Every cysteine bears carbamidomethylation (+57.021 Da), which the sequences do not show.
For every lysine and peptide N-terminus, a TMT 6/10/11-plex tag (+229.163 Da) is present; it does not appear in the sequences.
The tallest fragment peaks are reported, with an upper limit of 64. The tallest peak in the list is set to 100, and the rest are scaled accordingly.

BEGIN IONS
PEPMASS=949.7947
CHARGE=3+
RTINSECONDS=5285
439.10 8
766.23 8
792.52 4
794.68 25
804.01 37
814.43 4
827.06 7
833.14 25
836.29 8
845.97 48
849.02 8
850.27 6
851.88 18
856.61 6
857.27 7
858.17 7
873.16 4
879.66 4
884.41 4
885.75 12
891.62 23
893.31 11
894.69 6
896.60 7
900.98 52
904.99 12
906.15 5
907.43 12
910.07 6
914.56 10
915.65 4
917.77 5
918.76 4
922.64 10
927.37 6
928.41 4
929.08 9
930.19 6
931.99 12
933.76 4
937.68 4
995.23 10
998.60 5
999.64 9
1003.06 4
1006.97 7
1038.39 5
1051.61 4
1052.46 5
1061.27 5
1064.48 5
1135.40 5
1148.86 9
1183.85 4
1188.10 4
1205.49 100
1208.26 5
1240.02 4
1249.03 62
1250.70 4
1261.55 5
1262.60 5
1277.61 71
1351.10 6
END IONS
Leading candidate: GVEIEGPLSAETNWDIAHM(ox)ISGFE
Assignment confidence: 0.90
Mods: oxidation on M19
Molecular formula: C123[13C]4H192N29[15N]O42S
Intensity explained: 40%
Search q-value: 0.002
Observed mass: 2846.362 Da
Residues whose order the peaks leave open: G1-G6, P7-A10, E11-W14, H18-M19, F23-E24
Ions assigned:
439.10  y4
836.29  y7
907.43  y8
1135.40  y10
833.14  y14^2
814.43  b6
914.56  b15^2
1148.86  b19^2
1205.49  b20^2
1249.03  b21^2
1277.61  b22^2
893.31  b7-H2O

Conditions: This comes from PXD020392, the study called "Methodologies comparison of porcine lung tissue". The sample under study is from Sus scrofa domesticus. Sample details: material: lung tissue; tmt mix: control and hydrogen sulfide inhalation lung samples; fraction: fraction 4. Proteolytic enzyme: trypsin. Instrument used: Orbitrap Fusion Lumos. Fragmentation used: CID. Fragment masses are of low resolution, good to about 0.5 m/z.